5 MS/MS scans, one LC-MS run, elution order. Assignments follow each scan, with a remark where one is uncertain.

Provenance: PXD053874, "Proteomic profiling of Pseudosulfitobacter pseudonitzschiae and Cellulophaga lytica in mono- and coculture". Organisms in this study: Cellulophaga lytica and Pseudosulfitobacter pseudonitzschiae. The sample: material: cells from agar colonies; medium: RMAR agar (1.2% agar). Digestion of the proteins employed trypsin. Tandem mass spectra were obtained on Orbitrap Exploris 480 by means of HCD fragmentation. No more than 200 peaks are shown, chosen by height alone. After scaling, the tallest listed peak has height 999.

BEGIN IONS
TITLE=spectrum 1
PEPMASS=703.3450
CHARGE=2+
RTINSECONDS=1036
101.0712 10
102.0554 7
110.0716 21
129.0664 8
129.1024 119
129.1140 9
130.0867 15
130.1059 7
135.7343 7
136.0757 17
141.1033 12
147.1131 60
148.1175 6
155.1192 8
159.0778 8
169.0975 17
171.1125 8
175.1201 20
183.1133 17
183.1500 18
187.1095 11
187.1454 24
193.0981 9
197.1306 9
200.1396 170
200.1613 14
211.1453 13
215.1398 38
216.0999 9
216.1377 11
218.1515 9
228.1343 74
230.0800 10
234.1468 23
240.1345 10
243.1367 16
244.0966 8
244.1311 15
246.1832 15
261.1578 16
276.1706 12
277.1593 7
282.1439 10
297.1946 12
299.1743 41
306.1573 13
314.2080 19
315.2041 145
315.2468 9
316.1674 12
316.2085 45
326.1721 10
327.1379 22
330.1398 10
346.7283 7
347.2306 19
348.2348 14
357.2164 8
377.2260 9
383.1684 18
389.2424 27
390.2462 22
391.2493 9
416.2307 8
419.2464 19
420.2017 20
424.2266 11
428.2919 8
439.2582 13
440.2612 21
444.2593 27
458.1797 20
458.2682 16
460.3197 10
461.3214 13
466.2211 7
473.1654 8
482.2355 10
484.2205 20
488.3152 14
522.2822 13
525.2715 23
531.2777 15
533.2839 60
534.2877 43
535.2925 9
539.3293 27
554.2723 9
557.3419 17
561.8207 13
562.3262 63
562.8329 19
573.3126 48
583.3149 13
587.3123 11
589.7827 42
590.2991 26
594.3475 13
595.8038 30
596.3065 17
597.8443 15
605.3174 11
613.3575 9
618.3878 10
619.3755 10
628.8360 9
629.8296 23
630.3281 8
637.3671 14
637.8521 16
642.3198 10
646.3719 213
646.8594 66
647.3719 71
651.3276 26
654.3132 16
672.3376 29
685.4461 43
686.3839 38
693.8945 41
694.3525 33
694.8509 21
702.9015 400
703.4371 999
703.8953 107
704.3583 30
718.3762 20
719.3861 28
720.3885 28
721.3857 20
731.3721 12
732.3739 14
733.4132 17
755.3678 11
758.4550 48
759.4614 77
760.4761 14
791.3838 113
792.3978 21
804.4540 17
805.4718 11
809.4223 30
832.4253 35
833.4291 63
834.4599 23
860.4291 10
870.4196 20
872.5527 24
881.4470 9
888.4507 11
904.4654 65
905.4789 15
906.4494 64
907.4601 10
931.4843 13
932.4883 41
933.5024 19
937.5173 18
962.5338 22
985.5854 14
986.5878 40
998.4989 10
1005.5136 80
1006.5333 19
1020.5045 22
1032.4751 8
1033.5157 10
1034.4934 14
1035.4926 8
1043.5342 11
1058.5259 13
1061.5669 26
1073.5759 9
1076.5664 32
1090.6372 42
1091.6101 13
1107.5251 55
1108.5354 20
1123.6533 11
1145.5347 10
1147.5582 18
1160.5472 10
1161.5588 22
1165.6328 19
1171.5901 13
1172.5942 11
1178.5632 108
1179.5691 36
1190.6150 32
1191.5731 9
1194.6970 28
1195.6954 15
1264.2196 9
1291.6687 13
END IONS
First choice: no reliable match
Seems to contain ions of: IPAHNIPAFKPAK, charge 2, m/z 702.41; its peaks: y1 147.1131, b2 211.1453, y2 218.1515, y3 315.2041, b5 533.2839, b6 646.3719, y7 758.4550, y9 985.5854

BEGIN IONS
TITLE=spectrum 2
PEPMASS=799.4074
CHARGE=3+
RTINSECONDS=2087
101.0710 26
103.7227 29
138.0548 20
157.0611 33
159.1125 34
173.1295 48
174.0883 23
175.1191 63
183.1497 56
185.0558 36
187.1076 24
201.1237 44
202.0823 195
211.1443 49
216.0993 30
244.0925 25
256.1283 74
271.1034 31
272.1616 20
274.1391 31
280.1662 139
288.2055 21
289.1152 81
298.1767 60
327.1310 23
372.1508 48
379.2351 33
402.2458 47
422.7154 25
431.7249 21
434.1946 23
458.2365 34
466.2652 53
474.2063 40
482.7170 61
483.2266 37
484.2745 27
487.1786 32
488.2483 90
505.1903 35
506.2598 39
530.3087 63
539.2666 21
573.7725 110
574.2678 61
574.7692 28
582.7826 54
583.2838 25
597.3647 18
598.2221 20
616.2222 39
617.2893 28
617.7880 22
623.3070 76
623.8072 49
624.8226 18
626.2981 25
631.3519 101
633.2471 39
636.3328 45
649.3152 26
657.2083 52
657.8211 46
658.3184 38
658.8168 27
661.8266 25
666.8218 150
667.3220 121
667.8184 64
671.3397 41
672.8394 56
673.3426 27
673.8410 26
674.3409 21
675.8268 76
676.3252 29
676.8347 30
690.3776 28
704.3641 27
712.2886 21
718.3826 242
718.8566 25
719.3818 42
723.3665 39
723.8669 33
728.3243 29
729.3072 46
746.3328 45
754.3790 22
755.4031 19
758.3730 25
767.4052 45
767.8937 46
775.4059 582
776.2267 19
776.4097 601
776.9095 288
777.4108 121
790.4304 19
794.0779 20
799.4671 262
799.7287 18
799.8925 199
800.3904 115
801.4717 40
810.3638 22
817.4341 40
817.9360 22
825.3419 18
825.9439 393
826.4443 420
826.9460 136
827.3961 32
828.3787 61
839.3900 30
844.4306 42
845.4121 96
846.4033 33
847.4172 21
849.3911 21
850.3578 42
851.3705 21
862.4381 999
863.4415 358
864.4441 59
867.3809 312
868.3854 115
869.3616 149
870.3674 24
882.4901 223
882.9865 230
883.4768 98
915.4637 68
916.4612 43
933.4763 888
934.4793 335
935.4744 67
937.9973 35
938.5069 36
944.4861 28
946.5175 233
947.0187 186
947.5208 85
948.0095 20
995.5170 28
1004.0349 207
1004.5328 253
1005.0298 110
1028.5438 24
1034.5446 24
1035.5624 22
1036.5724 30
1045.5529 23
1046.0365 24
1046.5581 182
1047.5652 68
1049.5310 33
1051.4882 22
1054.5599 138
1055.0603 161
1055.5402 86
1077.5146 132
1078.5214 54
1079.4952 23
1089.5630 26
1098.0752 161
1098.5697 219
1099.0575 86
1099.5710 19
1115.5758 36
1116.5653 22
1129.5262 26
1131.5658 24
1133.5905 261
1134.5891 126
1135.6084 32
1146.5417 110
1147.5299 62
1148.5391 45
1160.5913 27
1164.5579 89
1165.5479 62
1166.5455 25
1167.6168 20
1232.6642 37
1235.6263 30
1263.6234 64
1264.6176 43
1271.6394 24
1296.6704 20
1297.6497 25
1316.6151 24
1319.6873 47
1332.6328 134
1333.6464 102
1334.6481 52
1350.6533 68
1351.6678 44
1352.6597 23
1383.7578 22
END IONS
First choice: no peptide assigned

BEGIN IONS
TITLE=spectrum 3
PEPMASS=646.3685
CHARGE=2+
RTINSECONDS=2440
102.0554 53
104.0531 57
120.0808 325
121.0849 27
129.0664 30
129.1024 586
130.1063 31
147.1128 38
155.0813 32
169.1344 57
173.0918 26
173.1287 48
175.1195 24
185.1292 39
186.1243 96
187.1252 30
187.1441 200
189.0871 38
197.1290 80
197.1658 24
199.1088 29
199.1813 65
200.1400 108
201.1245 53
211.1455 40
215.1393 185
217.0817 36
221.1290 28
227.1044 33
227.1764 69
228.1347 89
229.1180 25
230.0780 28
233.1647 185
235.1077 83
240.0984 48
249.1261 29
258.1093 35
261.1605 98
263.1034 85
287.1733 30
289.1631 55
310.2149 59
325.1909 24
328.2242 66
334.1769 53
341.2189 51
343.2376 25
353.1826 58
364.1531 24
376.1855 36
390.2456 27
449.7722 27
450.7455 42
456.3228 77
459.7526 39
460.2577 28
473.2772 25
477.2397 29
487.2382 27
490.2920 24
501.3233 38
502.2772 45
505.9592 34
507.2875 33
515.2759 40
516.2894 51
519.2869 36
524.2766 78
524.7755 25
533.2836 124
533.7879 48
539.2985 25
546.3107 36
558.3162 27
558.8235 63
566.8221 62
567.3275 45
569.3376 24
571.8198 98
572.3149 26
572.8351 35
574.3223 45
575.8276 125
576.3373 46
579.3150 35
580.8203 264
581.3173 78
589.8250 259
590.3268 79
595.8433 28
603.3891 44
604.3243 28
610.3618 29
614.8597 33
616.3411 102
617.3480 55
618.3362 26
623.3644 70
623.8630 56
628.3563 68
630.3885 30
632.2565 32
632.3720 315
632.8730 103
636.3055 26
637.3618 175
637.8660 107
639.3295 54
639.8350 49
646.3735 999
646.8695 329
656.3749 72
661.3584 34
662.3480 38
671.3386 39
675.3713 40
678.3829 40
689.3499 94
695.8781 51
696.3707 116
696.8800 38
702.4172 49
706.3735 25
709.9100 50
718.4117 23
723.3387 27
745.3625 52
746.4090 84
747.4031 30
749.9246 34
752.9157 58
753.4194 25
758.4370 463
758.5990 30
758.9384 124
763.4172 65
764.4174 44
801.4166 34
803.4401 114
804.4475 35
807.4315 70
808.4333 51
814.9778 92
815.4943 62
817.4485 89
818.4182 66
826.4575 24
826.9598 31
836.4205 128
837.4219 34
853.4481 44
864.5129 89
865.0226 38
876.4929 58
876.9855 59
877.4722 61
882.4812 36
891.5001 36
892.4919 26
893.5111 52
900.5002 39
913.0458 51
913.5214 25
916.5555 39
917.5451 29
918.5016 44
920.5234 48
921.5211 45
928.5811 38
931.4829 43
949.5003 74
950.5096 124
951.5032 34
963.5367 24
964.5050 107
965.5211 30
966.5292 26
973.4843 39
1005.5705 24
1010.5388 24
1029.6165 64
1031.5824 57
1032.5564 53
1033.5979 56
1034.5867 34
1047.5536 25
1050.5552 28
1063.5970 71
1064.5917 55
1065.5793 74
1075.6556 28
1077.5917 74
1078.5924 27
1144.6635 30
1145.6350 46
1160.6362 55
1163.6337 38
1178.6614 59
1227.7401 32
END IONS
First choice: not identified

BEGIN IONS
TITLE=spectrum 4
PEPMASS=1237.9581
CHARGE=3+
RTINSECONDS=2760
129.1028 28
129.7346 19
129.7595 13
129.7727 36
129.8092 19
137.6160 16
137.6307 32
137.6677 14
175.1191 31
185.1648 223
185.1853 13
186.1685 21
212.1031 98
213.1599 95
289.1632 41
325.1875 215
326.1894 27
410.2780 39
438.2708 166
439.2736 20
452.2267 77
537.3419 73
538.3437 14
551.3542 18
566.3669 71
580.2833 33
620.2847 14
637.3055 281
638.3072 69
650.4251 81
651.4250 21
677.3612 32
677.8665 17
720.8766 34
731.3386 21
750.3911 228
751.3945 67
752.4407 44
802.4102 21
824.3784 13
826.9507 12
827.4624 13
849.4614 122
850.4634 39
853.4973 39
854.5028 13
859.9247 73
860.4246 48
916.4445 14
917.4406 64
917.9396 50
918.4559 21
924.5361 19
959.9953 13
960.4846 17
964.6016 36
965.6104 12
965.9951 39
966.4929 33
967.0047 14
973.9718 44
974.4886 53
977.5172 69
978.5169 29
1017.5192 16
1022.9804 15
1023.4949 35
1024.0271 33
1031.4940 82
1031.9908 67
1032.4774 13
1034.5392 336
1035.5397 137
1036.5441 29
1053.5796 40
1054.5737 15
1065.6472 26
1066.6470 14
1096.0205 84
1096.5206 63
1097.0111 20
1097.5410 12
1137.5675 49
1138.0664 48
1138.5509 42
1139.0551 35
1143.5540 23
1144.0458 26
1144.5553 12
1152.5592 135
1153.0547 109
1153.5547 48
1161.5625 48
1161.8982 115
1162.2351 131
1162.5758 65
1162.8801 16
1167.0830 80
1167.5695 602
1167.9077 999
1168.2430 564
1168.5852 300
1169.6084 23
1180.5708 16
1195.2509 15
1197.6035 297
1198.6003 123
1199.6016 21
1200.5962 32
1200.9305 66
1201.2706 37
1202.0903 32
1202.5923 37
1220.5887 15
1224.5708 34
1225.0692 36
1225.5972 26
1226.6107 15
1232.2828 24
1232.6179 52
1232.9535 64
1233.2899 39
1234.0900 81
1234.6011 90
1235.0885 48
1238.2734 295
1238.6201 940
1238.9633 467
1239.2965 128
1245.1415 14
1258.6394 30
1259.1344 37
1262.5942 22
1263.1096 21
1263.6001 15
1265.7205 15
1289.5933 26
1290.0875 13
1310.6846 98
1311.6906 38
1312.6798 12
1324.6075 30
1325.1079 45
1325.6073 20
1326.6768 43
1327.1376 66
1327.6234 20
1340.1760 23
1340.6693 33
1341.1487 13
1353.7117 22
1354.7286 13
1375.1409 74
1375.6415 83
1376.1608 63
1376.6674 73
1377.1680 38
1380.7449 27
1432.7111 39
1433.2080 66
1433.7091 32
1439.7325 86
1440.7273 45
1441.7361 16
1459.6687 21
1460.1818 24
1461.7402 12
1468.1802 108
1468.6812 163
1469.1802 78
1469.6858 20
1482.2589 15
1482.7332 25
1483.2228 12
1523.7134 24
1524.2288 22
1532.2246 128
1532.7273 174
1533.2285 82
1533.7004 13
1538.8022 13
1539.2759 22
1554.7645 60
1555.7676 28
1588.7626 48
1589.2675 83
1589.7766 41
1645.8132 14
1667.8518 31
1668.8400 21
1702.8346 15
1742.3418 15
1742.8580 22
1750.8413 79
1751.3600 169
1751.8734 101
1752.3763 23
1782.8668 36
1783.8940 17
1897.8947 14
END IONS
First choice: not identified

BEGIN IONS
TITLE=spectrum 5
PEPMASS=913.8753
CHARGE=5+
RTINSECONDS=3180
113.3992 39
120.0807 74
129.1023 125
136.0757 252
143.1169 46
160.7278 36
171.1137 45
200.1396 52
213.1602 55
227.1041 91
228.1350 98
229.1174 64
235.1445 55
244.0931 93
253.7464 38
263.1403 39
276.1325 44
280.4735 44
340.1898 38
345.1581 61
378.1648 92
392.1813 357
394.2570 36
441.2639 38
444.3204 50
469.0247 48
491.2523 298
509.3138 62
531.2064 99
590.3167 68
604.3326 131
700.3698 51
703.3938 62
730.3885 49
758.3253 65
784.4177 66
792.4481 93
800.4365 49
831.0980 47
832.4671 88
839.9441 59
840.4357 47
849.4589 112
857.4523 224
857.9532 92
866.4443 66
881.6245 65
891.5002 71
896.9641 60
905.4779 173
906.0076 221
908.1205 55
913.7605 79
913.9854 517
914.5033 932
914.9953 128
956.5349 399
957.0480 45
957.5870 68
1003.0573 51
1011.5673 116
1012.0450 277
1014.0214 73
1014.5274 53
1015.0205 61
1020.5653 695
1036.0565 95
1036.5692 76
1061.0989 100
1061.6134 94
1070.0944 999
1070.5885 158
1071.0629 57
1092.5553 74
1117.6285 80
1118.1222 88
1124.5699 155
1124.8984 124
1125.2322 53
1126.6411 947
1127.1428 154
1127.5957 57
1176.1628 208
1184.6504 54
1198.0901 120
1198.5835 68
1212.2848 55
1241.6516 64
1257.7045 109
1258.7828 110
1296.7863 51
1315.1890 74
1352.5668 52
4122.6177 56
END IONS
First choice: not identified
Seems to contain ions of: IDYVLVQTFNQYTFEPIKVILAK, charge 3, m/z 914.85; its peaks: b2 229.1174, b3 392.1813, y4 444.3204, b4 491.2523, b5 604.3326, y8 881.6245, y11 1258.7828